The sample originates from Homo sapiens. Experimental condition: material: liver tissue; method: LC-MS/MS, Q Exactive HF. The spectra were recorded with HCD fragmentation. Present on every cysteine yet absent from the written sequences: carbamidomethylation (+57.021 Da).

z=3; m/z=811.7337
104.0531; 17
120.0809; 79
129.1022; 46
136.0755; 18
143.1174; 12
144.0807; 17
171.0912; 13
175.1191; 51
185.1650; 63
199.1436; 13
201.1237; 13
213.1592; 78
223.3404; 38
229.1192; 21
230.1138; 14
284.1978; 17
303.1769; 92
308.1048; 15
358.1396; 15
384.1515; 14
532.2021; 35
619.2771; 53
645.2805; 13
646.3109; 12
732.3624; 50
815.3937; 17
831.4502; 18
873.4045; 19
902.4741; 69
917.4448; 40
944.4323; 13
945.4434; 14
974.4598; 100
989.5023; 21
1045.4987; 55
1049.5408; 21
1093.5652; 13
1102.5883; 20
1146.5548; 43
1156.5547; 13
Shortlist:
1. IVAPDGFDIIDMTAGGQINSDQR (prob. 0.90)
PTMs: none; Elemental formula: C103H165N29O37S; Theoretical neutral mass: 2432.1642 Da; Bond coverage: 11 of 22; Protein: Ras GTPase-activating-like protein IQGAP2 (IQGAP2, Q13576); Taxon: Homo sapiens; Observed mass: 2432.179 Da
Marked peaks: 974.4598 is y9; 303.1769 is y2; 120.0809 is Imm-F; 213.1592 is b2; 185.1650 is a2; 1045.4987 is y10; 619.2771 is y5; 175.1191 is y1; 732.3624 is y6; 1146.5548 is y11; 917.4448 is y8; 532.2021 is int. PDGFD; 229.1192 is int. DI; 104.0531 is Imm-M; 815.3937 is b8; 284.1978 is b3; 230.1138 is int. TAG; 201.1237 is int. DI-CO